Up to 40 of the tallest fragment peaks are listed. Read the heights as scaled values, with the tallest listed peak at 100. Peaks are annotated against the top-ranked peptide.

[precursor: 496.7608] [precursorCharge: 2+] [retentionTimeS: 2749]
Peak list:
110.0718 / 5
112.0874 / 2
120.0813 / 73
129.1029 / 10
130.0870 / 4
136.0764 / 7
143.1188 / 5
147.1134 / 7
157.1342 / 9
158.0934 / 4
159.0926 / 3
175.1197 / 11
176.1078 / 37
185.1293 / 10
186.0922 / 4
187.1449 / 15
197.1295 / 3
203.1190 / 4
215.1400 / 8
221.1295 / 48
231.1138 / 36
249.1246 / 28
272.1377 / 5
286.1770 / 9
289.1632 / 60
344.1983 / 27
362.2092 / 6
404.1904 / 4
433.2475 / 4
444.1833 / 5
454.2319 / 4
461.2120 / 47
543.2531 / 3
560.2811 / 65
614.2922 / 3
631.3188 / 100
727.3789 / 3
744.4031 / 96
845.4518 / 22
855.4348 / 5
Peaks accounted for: [(112.09, "imm. R-NH3"), (120.08, "imm. F"), (157.13, "int LA-CO"), (158.09, "y1-NH3"), (175.12, "y1"), (185.13, "int LA"), (187.14, "int TL-CO"), (197.13, "int TL-H2O"), (215.14, "int TL"), (221.13, "a2"), (231.11, "b2-H2O"), (249.12, "b2"), (272.14, "y2-NH3"), (286.18, "int TLA"), (289.16, "y2"), (344.20, "b3-H2O"), (362.21, "b3"), (404.19, "y3"), (433.25, "b4"), (444.18, "y4-NH3"), (461.21, "y4"), (543.25, "y5-NH3"), (560.28, "y5"), (614.29, "y6-NH3"), (631.32, "y6"), (727.38, "y7-NH3"), (744.40, "y7"), (845.45, "y8")]
Proposed peptide: FTLAVGDNR (0.99)
Molecular formula: C43H69N13O14
Calculated mass: 991.5087 Da
Matched intensity: 88%
Bond coverage: 8 of 8
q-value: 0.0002
Order not fixed by the main ion series: none

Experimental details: Proteolysis was carried out with trypsin. Acquired on Orbitrap Fusion with HCD.